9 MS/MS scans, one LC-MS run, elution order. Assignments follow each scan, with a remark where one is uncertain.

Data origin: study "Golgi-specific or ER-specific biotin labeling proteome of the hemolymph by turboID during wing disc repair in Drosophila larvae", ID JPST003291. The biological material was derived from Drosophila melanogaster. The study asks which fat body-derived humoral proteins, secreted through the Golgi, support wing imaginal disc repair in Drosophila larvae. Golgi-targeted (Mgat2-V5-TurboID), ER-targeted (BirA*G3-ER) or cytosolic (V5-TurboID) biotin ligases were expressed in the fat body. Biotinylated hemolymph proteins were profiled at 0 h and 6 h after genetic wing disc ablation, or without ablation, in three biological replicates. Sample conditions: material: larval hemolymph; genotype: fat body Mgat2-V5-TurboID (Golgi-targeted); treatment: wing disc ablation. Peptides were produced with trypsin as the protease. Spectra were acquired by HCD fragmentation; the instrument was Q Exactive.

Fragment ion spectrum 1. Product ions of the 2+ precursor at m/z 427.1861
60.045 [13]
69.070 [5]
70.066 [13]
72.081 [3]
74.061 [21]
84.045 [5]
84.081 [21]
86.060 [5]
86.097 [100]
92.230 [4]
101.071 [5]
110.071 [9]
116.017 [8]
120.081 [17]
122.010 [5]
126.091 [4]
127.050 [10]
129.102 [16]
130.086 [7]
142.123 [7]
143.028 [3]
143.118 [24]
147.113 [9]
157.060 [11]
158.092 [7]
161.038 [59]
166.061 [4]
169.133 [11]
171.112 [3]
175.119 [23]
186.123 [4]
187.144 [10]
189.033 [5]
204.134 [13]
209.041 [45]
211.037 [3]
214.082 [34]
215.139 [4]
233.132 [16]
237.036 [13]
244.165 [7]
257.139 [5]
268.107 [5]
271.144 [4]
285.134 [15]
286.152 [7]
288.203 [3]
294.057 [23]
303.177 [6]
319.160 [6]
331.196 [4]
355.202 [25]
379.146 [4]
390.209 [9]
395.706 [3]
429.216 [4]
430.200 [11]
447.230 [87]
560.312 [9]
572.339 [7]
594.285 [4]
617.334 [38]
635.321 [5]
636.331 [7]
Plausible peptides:
  SC[+45.9877]GIGSGAR 90%
Measured neutral mass: 852.358 Da
Fragment matches: a1+ (60.045), Imm-L/I (86.097), int. GI-CO (143.118), y1-NH3+ (158.092), int. GI (171.112), y1+ (175.119), a2+ (209.041), b2+ (237.036), y3-NH3+ (286.152), b3+ (294.057), y3+ (303.177), y4+ (390.209), y5-H2O+ (429.216), y5-NH3+ (430.200), y5+ (447.230), y6+ (560.312), y7+ (617.334)

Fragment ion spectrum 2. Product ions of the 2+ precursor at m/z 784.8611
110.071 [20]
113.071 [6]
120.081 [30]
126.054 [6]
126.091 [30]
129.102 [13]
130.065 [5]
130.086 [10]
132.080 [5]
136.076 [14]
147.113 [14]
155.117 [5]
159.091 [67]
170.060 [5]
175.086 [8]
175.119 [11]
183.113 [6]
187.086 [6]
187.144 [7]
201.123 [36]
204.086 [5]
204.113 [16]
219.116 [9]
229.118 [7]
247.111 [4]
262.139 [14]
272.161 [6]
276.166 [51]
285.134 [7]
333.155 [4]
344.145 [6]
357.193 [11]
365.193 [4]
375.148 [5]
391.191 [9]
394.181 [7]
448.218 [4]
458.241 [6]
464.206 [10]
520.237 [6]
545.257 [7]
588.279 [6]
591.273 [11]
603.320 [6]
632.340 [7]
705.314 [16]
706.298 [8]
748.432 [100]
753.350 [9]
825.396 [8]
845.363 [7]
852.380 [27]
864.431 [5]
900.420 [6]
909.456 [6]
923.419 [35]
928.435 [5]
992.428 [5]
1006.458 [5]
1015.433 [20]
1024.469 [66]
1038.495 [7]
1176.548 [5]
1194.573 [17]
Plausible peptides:
  M[+15.9949]VFHEGQFLW[+15.9949]DK 70%
Measured neutral mass: 1567.708 Da
Fragment matches: Imm-H (110.071), Imm-F (120.081), y1-H2O+ (129.102), y1-NH3+ (130.086), y1+ (147.113), Imm-W (159.091), b2-CH4SO+ (183.113), a2+ (219.116), b2+ (247.111), y2+ (262.139), int. GQF (333.155), b3+ (394.181), y3+ (464.206), y9++ (588.279), b7+ (845.363), y7+ (909.456), b8-CH4SO+ (928.435), b8+ (992.428), y8+ (1038.495)

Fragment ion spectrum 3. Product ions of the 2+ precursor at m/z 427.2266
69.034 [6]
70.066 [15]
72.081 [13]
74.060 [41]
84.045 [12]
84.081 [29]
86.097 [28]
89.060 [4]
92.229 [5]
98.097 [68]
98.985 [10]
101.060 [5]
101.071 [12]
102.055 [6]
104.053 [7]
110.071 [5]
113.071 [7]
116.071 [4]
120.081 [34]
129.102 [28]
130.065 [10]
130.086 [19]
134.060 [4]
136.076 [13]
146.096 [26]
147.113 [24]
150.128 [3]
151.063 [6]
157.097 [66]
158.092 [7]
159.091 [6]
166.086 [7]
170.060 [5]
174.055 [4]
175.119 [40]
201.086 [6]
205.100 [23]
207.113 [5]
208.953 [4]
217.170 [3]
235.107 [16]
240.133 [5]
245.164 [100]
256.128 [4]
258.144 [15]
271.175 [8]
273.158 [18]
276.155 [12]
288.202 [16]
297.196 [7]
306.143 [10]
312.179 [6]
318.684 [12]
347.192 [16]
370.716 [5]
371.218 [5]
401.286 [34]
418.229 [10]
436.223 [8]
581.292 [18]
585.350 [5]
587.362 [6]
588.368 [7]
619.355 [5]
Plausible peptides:
  [+26.0157]-FVYAAEK 85%
Calculated monoisotopic mass: 852.4382 Da
Error: +0.6 ppm
Intensity explained: 42%
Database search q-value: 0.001
Measured neutral mass: 852.439 Da
Fragment matches: Imm-V (72.081), Imm-E-H2O (84.045), Imm-K-NH3 (84.081), Imm-E (102.055), Imm-F (120.081), y1-H2O+ (129.102), y1-NH3+ (130.086), Imm-Y (136.076), a1+ (146.096), y1+ (147.113), a2+ (245.164), y2-H2O+ (258.144), b2+ (273.158), y2+ (276.155), int. YAA (306.143), y3+ (347.192), y4+ (418.229), b3+ (436.223), y5+ (581.292)

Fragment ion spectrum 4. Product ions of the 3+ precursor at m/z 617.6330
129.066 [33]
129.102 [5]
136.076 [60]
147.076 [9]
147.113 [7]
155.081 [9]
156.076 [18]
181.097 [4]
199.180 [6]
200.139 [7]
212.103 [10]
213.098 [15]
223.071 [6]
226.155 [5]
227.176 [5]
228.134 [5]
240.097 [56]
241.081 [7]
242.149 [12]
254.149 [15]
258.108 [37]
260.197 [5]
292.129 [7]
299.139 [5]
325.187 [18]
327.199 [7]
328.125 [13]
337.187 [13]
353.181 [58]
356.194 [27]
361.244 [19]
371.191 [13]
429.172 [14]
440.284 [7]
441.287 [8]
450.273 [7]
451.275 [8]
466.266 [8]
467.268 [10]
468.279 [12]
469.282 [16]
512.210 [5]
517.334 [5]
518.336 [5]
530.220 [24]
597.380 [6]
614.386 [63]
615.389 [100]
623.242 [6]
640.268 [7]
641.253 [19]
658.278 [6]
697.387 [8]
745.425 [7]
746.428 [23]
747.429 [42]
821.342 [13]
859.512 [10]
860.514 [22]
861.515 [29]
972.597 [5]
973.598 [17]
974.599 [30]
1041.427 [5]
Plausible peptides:
  IQNIVELGYYQTTDGH 99%
Calculated monoisotopic mass: 1849.8846 Da
Error: -4.0 ppm
Intensity explained: 23%
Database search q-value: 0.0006
Measured neutral mass: 1849.877 Da
Fragment matches: Imm-Y (136.076), y1+ (156.076), y2+ (213.098), b2+ (242.149), y3+ (328.125), b3+ (356.194), y4+ (429.172), y5-H2O+ (512.210), y5+ (530.220), y6-H2O+ (640.268), y6-NH3+ (641.253), y6+ (658.278), b6+ (697.387), y7+ (821.342), y9+ (1041.427)

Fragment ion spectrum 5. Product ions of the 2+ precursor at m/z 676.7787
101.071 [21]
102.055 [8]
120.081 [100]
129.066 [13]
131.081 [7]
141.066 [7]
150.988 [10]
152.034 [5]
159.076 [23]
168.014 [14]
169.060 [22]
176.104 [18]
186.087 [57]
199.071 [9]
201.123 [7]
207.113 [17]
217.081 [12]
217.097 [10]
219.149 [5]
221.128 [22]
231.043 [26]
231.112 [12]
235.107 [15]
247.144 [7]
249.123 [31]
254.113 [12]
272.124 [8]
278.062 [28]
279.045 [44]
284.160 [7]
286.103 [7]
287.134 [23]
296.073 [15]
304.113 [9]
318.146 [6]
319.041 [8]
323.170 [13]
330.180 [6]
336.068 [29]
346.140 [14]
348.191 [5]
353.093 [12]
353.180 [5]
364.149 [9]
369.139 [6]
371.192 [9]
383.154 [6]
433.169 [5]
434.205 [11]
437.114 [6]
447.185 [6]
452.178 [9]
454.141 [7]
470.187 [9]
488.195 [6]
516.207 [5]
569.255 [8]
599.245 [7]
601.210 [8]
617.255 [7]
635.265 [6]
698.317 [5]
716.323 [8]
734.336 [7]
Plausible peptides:
  FSESTTVFTGQC[+45.9877] 90%
Measured neutral mass: 1351.543 Da
Fragment matches: Imm-Q (101.071), Imm-E (102.055), Imm-F (120.081), y1+ (168.014), a2+ (207.113), b2-H2O+ (217.097), b2+ (235.107), y2-H2O+ (278.062), y2-NH3+ (279.045), int. SES-H2O (286.103), int. TGQ (287.134), y2+ (296.073), int. SES (304.113), int. TVF-H2O (330.180), y3-NH3+ (336.068), b3-H2O+ (346.140), int. TVF (348.191), y3+ (353.093), b3+ (364.149), b4-H2O+ (433.169), int. FTGQ (434.205), y4-NH3+ (437.114), y4+ (454.141), y5+ (601.210), b6-H2O+ (635.265), b7-H2O+ (734.336)

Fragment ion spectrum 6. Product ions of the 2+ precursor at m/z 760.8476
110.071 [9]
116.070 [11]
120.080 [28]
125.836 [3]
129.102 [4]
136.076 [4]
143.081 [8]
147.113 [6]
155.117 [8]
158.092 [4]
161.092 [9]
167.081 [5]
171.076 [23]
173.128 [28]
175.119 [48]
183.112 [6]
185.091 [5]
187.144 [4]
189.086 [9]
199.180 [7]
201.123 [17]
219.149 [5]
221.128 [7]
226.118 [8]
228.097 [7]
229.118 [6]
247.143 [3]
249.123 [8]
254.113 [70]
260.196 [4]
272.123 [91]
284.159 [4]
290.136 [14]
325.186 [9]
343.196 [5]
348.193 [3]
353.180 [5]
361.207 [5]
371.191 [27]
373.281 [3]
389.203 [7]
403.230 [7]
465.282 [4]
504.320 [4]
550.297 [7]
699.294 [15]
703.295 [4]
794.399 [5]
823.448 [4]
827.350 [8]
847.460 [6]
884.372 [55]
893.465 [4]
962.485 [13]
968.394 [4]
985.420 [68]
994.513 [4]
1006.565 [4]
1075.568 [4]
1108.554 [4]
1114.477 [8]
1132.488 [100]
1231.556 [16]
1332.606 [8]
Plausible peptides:
  STTVFTGQC[+45.9877]FIDR 90%
Measured neutral mass: 1519.681 Da
Fragment matches: Imm-F (120.080), y1-NH3+ (158.092), a2+ (161.092), b2-H2O+ (171.076), int. TV-CO (173.128), y1+ (175.119), int. TV-H2O (183.112), b2+ (189.086), int. TV (201.123), int. VF-CO (219.149), int. FT-CO (221.128), int. ID (229.118), int. VF (247.143), int. FT (249.123), b3-H2O+ (272.123), b3+ (290.136), int. TVF (348.193), a4+ (361.207), b4-H2O+ (371.191), b4+ (389.203), y3+ (403.230), y4+ (550.297), y5+ (699.294), y6+ (827.350), y7+ (884.372), y8-NH3+ (968.394), y8+ (985.420), y9-H2O+ (1114.477), y9+ (1132.488), b11+ (1231.556), y11+ (1332.606)

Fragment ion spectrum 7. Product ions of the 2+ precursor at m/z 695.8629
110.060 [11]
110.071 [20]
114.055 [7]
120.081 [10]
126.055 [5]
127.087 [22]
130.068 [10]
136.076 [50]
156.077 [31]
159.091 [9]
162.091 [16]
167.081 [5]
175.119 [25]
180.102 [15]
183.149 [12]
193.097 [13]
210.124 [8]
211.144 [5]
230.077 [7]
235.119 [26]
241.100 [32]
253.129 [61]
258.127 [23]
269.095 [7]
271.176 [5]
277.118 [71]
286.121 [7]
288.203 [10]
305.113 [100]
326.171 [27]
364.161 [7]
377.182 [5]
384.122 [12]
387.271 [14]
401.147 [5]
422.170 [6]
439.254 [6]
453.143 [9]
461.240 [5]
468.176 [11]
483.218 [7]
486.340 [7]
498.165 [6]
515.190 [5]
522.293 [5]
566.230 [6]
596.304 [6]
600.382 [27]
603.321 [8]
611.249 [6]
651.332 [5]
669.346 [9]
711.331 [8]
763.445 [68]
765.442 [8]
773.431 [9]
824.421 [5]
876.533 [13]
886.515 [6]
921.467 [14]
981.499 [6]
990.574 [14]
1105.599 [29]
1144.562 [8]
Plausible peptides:
  [+26.0157]-QMDNIYNVVIR 60%
Measured neutral mass: 1389.711 Da
Fragment matches: a1+ (127.087), Imm-Y (136.076), y1+ (175.119), a2+ (258.127), b2-NH3+ (269.095), y2-NH3+ (271.176), b2+ (286.121), y2+ (288.203), int. YNV (377.182), b3-NH3+ (384.122), y3+ (387.271), b3+ (401.147), y4+ (486.340), b4-NH3+ (498.165), b4+ (515.190), y5+ (600.382), b5-NH3+ (611.249), y6+ (763.445), y7+ (876.533), y8+ (990.574), y9+ (1105.599)

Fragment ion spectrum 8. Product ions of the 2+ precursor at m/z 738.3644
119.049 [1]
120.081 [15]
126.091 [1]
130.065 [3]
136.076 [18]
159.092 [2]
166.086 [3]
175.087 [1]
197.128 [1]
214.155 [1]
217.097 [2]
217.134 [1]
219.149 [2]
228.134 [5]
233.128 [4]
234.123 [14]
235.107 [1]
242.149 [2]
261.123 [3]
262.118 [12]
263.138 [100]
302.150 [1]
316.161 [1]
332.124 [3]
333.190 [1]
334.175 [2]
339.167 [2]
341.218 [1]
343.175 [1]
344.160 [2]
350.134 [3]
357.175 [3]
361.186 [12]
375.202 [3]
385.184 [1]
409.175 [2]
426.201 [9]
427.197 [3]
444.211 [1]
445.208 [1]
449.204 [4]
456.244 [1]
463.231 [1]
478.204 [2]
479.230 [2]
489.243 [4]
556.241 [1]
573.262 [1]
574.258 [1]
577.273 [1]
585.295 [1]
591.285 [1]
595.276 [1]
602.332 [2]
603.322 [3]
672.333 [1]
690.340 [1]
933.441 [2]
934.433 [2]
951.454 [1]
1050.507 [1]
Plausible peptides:
  NFVQIDSFVYPF 99%
Calculated monoisotopic mass: 1474.7133 Da
Error: +0.7 ppm
Intensity explained: 85%
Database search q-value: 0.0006
Measured neutral mass: 1474.714 Da
Fragment matches: Imm-F (120.081), Imm-Y (136.076), y1+ (166.086), int. QI-CO (214.155), int. SF-H2O (217.097), int. VQ (228.134), int. YP-CO (233.128), a2+ (234.123), int. SF (235.107), int. QI (242.149), int. YP (261.123), b2+ (262.118), y2+ (263.138), int. DSF-H2O (332.124), a3+ (333.190), int. SFV (334.175), int. VQI (341.218), b3-H2O+ (343.175), b3-NH3+ (344.160), int. DSF (350.134), int. QID (357.175), b3+ (361.186), int. FVQ (375.202), y3+ (426.201), int. QIDS (444.211), int. DSFV (449.204), int. VQID (456.244), b4+ (489.243), b5+ (602.332), y5+ (672.333), b8-H2O+ (933.441), b8-NH3+ (934.433), b8+ (951.454)

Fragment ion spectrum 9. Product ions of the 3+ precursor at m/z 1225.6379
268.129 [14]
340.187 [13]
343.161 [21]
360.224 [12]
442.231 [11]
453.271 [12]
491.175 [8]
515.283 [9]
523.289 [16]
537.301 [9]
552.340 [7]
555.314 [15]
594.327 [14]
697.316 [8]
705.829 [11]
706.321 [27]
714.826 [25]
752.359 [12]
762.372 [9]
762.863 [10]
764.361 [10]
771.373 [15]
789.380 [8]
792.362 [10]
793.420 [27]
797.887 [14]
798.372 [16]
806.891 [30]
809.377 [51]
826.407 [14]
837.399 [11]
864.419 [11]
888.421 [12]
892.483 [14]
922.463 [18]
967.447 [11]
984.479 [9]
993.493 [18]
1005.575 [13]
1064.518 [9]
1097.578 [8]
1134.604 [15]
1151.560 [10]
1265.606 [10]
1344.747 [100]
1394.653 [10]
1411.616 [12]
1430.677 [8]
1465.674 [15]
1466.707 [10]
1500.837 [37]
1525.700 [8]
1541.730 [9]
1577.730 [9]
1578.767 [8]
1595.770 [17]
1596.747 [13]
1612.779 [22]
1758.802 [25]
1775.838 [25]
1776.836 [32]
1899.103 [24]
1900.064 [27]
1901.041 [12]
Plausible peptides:
  QFSSHHLFLDTDLAYPTSIGVPLELVAQGFAATK via the M+1 peak 90%
Calculated monoisotopic mass: 3672.8828 Da
Intensity explained: 59%
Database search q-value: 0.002
Measured neutral mass: 3673.892 Da (M+1 peak)
Fragment matches: int. PLE (340.187), int. PLEL (453.271), y5+ (537.301), int. PLELV (552.340), int. PTSIGV (555.314), y6+ (594.327), b12-H2O++ (705.829), b12-NH3++ (706.321), b12++ (714.826), b13-H2O++ (762.372), b13-NH3++ (762.863), b13++ (771.373), y8+ (793.420), b14-H2O++ (797.887), b14-NH3++ (798.372), b14++ (806.891), b7+ (837.399), b15++ (888.421), y9+ (892.483), b8-NH3+ (967.447), b8+ (984.479), y10+ (1005.575), y11+ (1134.604), y13+ (1344.747), b12-NH3+ (1411.616), y15+ (1500.837), b13+ (1541.730), b14-NH3+ (1595.770), b14+ (1612.779), b15-NH3+ (1758.802), b15+ (1775.838), b15+ 13C (1776.836)